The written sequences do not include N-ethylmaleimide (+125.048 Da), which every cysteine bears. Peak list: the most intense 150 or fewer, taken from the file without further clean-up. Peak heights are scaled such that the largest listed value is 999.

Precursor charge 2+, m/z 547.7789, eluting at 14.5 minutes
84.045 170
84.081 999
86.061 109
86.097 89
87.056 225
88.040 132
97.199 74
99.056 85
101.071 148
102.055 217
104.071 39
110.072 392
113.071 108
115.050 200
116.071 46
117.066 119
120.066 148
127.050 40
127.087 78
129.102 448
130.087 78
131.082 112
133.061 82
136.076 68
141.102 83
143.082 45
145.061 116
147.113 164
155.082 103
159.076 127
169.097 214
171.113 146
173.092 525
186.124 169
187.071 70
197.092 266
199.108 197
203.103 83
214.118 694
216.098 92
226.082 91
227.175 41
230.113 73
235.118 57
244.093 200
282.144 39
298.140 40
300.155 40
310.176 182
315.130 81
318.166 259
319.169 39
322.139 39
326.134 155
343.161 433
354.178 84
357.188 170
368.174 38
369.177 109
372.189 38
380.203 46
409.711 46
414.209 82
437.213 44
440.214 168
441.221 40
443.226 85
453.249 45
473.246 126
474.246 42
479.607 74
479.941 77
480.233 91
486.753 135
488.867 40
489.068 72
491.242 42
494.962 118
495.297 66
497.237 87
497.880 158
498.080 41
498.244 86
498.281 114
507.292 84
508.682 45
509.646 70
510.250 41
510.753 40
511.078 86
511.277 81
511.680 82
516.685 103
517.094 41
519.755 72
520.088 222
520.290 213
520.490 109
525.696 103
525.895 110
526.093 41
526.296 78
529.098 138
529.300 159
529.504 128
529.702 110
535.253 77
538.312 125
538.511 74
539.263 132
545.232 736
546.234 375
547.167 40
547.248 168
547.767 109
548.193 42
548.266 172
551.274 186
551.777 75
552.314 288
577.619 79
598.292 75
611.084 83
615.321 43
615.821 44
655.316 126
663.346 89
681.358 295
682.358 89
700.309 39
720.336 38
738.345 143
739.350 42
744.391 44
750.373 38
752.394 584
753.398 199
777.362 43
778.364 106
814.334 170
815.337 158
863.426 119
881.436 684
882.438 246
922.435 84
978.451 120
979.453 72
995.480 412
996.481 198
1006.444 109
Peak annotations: 84.08 immonium K-NH3, 214.12 b2, 881.44 y6, 752.39 y5, 129.10 y1-H2O, 343.16 b3, 995.48 y7, 681.36 y4, 552.31 y3, 197.09 b2-NH3, 882.44 y6 iso1, 87.06 immonium N, 102.06 immonium E, 753.40 y5 iso1, 996.48 y7 iso1, 310.18 y2, 84.05 immonium E-H2O, 186.12 a2, 147.11 y1, 326.13 b3-NH3, 539.26 precursor-NH3^2+, 978.45 y7-NH3, 863.43 y6-H2O, 663.35 y4-H2O, 682.36 y4 iso1, 443.23 int(AEK(+114.04)), 315.13 int(NEA), 130.09 y1-NH3, 535.25 int(EK(+114.04)Y), 979.45 y7-NH3 iso1, 136.08 immonium Y
Likeliest peptide: VNEAEK(+114.04)YK
Confidence in the match: secure
Also possible: n/a
Mods: a diglycine remnant of ubiquitin on K6
Chemical formula: C47H75N13O17
Theoretical neutral mass: 1093.5404 Da
Precursor error: +2.6 ppm
Backbone bonds with an ion: 7 of 7
Protein match: Heat shock protein hsp-1 (hsp-1, P09446)
Protein's organism: Caenorhabditis elegans
Neutral mass: 1093.543 Da
Specificity: one end was not made by the enzyme
Order taken from the database: none

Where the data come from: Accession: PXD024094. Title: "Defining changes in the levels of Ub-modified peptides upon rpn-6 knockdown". Sample organism: Caenorhabditis elegans. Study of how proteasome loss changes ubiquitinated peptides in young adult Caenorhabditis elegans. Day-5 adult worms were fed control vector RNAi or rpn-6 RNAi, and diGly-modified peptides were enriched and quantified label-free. Sample conditions: material: whole worms; genotype: wild type; time: day 5 of adulthood; extract: diGly (K-ε-GG) peptide enrichment; treatment: rpn-6 RNAi. Peptides were generated by digestion with trypsin. The fragmentation method was HCD, and the measurements were made on Q Exactive HF.